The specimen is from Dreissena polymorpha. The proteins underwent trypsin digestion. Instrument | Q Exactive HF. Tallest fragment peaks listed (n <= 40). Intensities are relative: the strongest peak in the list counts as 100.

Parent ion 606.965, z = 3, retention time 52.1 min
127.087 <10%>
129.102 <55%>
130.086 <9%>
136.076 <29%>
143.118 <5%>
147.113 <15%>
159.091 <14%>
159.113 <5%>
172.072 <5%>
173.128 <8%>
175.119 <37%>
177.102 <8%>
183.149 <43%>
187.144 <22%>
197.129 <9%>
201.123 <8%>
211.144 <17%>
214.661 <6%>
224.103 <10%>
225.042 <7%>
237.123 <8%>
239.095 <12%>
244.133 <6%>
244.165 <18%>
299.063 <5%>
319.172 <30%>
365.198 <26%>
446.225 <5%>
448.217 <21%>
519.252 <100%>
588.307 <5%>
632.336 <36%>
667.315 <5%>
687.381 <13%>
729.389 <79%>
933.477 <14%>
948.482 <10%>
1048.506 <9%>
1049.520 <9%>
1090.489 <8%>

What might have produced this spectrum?
NGPSTWKDGFPIAEGSR (secure)

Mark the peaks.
{"159.09": "imm. W", "172.07": "b2", "175.12": "y1", "183.15": "internal-PI-CO", "211.14": "internal-PI", "319.17": "y3", "365.20": "y7++", "448.22": "y4", "519.25": "y5", "632.34": "y6", "729.39": "y7", "933.48": "y9", "1048.51": "y10", "1090.49": "b10"}

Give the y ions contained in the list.
y1, y3, y4, y5, y6, y7, y9 and y10.

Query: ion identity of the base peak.
It is y5 at m/z 519.252: the last 5 residues (AEGSR), charge 1+.

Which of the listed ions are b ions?
b2 and b10.

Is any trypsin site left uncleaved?
No cut occurred after K7, so the count is 1.